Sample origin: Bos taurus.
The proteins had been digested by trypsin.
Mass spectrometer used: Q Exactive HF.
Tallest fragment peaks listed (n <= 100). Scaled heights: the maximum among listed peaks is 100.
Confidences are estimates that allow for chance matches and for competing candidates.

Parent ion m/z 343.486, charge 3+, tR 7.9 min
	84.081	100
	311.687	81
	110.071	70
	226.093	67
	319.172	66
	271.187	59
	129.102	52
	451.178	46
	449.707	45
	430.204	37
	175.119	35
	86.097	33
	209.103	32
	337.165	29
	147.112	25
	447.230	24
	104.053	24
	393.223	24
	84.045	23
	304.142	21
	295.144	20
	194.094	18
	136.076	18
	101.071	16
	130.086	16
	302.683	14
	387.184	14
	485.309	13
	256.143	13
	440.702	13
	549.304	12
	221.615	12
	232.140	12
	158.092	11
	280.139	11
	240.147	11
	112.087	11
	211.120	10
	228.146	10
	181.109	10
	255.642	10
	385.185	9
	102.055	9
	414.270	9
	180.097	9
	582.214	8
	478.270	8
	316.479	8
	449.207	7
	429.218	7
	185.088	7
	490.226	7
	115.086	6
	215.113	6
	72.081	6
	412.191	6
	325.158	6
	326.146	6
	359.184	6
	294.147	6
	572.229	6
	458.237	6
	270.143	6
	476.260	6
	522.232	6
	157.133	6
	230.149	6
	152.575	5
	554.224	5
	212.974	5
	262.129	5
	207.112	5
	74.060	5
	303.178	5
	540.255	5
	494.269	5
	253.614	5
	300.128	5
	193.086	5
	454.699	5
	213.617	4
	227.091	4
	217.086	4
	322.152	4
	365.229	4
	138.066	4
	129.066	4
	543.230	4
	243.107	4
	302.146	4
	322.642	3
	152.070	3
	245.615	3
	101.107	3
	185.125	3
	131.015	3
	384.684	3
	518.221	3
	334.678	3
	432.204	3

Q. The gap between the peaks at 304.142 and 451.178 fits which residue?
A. A difference of 147.036 is observed; it matches methionine (M) with oxidation, residue mass 147.035.

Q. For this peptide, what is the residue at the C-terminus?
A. That is arginine (R).

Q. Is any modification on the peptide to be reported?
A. Yes. Modification list: oxidation on M2 and oxidation on M3.

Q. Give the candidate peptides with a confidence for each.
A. RM(+15.99)M(+15.99)MQSGR
Assignment confidence: 95%

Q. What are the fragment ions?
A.
y1 175.119
y2 232.140
y3 319.172
y4 447.230
b2 304.142
b2++ 152.575
b3 451.178
b3++ 226.093
b4 582.214
y1-NH3 158.092
y2-NH3 215.113
y3-NH3 302.146
y4-H2O 429.218
y4-NH3 430.204
b2-CH4SO 240.147
b3-H2O++ 217.086
b4-CH4SO 518.221
a4 554.224
prec-CH4SO+++ 322.152
Imm-Q-NH3 84.045
Imm-Q 101.071
Imm-M 104.053
Imm-R-NH3 112.087

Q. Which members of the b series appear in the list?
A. b2, b3 and b4.

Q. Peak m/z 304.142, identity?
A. m/z 304.142 represents b2, namely the first 2 residues (RM), charge 1+.

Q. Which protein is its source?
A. ADP/ATP translocase 1 (SLC25A4, P02722), residues 237 to 244 (shared; other genes: 3).

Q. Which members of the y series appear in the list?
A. y1, y2, y3 and y4.